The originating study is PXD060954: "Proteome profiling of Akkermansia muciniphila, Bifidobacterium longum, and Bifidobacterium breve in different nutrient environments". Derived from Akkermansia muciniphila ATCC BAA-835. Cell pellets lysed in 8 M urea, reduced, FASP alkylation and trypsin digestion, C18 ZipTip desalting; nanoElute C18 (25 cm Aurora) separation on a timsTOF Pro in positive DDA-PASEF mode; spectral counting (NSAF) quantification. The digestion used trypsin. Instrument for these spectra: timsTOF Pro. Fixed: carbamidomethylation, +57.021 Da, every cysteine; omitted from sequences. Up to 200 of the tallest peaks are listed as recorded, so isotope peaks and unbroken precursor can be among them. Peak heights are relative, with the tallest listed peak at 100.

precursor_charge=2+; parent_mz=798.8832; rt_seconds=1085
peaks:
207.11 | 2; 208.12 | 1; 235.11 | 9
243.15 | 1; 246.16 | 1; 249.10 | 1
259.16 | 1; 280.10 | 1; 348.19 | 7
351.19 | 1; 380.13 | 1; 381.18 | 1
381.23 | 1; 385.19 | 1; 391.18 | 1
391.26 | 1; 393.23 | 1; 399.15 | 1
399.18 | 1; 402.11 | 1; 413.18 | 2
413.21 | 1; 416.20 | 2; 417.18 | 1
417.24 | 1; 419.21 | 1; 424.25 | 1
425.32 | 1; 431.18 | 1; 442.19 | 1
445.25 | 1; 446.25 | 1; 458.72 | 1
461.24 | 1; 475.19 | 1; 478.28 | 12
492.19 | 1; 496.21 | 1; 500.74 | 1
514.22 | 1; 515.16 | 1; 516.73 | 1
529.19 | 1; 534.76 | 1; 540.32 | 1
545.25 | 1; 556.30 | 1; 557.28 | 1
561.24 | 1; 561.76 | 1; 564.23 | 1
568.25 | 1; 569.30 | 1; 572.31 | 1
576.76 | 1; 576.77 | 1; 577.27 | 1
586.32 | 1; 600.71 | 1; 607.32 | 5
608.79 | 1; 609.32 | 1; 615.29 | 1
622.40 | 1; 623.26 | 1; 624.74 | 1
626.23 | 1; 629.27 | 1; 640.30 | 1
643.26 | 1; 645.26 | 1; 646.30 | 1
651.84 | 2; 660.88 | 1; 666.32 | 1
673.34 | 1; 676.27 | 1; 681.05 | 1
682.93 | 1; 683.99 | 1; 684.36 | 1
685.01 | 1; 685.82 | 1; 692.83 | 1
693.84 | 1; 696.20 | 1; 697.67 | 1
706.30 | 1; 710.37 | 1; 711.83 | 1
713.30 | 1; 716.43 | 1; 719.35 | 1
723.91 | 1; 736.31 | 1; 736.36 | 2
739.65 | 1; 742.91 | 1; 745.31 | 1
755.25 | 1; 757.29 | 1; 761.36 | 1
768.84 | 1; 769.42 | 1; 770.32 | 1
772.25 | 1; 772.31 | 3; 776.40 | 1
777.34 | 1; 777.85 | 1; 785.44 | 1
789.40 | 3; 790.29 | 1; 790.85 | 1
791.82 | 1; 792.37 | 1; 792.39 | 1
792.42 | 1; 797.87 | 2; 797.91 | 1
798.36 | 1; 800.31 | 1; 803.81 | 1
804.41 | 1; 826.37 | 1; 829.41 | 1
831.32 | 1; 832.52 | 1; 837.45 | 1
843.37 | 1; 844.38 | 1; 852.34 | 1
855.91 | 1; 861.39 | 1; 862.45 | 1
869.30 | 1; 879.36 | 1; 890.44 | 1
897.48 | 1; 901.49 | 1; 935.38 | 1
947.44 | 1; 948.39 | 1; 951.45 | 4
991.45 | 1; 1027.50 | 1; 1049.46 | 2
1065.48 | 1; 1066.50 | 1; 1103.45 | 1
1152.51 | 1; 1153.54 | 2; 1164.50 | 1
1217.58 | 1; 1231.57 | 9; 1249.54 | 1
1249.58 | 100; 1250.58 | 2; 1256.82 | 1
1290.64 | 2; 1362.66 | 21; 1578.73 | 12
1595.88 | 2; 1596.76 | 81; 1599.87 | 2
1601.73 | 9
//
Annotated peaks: 478.28 y4, 607.32 y5, 736.36 y6, 419.21 y7(2+), 951.45 y8, 1152.51 y10, 576.77 y10(2+), 1249.58 y11, 1362.66 y12, 235.11 b2, 348.19 b3, 445.25 b4, 568.25 y10-NH3(2+), 1231.57 y11-H2O, 844.38 b8-NH3, 207.11 a2, 417.24 a4, 1596.76 p, 413.18 internal PSNN, 514.22 internal PSNNT, 577.27 y10(2+) isotope, 1250.58 y11 isotope
Assignment: SFLPSNNTEEPPHK, probability 99%
Calculated monoisotopic mass: 1595.7580 Da
Mass error: -3.8 ppm
Share of listed intensity explained: 63%
Bond coverage: 8 of 13
Observed mass: 1595.752 Da